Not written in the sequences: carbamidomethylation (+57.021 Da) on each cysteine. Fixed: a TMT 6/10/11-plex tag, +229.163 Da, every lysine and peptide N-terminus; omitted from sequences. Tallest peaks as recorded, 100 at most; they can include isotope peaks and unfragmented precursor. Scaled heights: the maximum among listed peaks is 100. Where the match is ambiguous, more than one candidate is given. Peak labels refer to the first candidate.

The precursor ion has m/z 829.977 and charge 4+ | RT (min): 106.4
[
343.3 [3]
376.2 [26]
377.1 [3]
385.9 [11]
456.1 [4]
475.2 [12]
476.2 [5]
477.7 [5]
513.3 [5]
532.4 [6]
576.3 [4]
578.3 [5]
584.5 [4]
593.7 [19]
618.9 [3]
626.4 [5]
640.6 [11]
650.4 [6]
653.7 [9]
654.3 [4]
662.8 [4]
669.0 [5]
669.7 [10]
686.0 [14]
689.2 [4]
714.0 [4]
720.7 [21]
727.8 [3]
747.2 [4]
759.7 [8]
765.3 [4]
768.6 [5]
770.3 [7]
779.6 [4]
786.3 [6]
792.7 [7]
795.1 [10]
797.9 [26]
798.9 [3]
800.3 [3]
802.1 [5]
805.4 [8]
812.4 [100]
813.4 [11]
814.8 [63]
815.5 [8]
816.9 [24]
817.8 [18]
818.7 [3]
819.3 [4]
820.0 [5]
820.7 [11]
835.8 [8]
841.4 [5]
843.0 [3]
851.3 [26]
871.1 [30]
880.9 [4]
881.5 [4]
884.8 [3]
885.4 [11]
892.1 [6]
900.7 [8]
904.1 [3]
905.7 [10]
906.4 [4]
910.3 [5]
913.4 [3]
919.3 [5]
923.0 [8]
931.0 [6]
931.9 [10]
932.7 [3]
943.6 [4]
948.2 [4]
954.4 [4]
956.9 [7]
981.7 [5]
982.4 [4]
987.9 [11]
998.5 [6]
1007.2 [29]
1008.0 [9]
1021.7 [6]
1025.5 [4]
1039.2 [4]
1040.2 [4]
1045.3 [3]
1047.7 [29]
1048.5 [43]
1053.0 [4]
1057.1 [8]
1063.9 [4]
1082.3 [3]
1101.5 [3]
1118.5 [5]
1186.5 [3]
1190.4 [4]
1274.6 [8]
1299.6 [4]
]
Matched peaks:
  343.3 b1
  376.2 y1
  377.1 y1 iso1
  385.9 y5++
  513.3 y2
  885.4 y6
  931.9 y15++
  987.9 y16++
ID: IVLATNIAETSITVNDIVHVVDSGLHK
Conf.: good
Elemental formula: C142[13C]8H252N36[15N]2O45
Share of listed intensity explained: 9%
Backbone bonds with an ion: 7 of 26
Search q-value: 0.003
Order not shown by the fragments: V2-S11, T13-V21, S23-L25

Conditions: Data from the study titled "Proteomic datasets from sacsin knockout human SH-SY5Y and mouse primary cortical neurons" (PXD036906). The specimen is from Mus musculus. Cleavage enzyme: trypsin. MS/MS fragmentation: CID. MS2 resolution: low (0.5 m/z tolerance).